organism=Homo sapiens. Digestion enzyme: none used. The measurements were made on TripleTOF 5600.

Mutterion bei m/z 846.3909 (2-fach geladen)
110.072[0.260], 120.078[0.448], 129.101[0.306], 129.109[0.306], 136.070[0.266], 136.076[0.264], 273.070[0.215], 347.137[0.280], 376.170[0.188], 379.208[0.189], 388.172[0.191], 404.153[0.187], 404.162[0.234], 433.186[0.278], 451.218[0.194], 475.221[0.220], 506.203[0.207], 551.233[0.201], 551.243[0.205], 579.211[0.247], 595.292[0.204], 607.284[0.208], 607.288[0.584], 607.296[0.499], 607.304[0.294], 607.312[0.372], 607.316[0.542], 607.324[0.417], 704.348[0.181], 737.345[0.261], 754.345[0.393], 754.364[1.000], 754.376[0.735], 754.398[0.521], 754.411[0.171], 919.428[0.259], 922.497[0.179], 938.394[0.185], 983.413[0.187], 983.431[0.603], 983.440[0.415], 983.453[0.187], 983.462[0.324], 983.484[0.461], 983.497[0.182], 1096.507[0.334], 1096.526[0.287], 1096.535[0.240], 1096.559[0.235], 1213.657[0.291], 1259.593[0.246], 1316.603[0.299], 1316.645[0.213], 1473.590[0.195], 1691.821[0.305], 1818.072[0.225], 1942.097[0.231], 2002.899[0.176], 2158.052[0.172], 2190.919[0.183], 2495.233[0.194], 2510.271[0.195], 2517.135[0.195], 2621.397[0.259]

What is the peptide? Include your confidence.
FGGNGYINDFPMGRF, 99%

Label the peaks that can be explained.
mz,ion
754.376,y6+
120.078,imm F
983.440,y8+
1316.603,y11+
607.304,y5+
1096.526,y9+
433.186,b5+
136.076,imm Y
737.345,y6-NH3+
579.211,b6-NH3+
1259.593,y10+
379.208,y3+
376.170,b4+
938.394,b9+

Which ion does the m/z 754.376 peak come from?
The peak at m/z 754.376 comes from y6+, that is, the last 6 residues (FPMGRF), charge 1+.

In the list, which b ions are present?
b4, b5 and b9.

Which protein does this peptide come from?
Isovaleryl-CoA dehydrogenase, mitochondrial (IVD, P26440), residues 382 to 396.

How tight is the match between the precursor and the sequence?
That is an error of +6.5 ppm, since the calculated m/z is 846.3854.